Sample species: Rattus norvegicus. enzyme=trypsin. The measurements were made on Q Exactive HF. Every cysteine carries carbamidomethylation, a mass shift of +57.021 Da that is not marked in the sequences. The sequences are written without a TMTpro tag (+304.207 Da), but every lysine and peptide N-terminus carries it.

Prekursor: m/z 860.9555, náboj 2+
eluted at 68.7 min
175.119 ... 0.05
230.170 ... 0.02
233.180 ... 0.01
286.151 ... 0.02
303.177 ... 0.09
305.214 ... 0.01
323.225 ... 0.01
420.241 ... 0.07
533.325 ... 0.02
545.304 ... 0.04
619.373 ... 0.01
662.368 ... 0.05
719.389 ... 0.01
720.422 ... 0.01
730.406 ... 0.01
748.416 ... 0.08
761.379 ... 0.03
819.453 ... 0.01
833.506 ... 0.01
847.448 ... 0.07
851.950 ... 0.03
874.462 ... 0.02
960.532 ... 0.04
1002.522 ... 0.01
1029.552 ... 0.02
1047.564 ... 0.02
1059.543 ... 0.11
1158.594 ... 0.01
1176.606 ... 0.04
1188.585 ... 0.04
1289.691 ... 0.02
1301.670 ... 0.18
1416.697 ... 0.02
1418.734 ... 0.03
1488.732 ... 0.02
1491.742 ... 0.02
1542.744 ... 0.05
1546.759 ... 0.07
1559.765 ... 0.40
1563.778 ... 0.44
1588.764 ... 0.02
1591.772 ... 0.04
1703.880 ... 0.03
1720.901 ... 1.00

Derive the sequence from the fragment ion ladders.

For precursor m/z 860.9555 and charge 2+: neutral mass 1719.896 Da.

From the C-terminus, the y series, with water plus one proton (19.018) as its origin:
y1 175.119: +156.101 = R
y2 303.177: +128.058 = Q
y4 545.304: +242.127 = a gap that may be E + L/I (this step gives no order)
y6 761.379: +216.075 = a gap that may be D + T, or E + S (this step gives no order)
y7 874.462: +113.083 = L/I
y8 1002.522: +128.060 = Q
y9 1059.543: +57.021 = G
y10 1188.585: +129.042 = E
y11 1301.670: +113.085 = L/I
Mass difference, last y ion to MH+: 419.23 = D with the terminal +304.21

Here is the b series, read from the N-terminus and starting from a proton (1.007):
b1 420.241: +419.234 = D with the terminal +304.21
b2 533.325: +113.084 = L/I
b3 662.368: +129.043 = E
b4 719.389: +57.021 = G
b5 847.448: +128.059 = Q
b6 960.532: +113.084 = L/I
b7 1047.564: +87.032 = S
b8 1176.606: +129.042 = E
b9 1289.691: +113.085 = L/I
b10 1418.734: +129.043 = E
The last b ion falls 284.16 short of MH+ minus water, which corresponds to a gap that may be Q + R (this step gives no order)

It matches DLEGQLSELEQR, which is 1719.896 Da by calculation. These steps cannot tell L from I.

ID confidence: firm, 99%
What each peak is: 175.12 is y1, 286.15 is y2-17, 303.18 is y2, 305.21 is tag ion, 420.24 is b1, 533.33 is b2, 545.30 is y4, 662.37 is b3, 719.39 is b4, 761.38 is y6, 819.45 is a5, 847.45 is b5, 851.95 is precursor-18^2+, 874.46 is y7, 960.53 is b6, 1002.52 is y8, 1029.55 is b7-18, 1047.56 is b7, 1059.54 is y9, 1158.59 is b8-18, 1176.61 is b8, 1188.59 is y10, 1289.69 is b9, 1301.67 is y11, 1418.73 is b10, 1720.90 is precursor